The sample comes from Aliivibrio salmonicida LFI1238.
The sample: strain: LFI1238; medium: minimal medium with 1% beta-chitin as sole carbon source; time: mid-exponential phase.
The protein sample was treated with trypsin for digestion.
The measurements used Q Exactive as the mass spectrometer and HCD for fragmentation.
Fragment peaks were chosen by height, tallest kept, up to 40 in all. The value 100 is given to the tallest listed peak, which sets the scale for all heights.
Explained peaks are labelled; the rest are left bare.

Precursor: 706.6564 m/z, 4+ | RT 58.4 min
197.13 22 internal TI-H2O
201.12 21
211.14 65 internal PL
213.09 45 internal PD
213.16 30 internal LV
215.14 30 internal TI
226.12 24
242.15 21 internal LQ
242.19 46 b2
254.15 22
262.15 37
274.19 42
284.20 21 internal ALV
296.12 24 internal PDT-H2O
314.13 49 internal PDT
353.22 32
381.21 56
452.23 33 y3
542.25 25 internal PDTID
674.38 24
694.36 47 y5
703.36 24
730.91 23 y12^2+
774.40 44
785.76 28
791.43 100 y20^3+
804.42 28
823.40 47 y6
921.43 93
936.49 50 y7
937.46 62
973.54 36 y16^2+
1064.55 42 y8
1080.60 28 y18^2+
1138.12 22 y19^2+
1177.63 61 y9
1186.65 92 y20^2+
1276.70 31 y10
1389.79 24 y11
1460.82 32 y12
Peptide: IKPLPDTIDELKALVLQLENKYNR, 0.99
Modifications: none
Chemical formula: C128H215N33O38
Calculated monoisotopic mass: 2822.5906 Da
Explained intensity: 66%
Cleavages seen: 14 of 23
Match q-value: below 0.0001
Order taken from the database: I1-K2, P3-L4, T7-I8, D9-K12, N20-K21, Y22-R24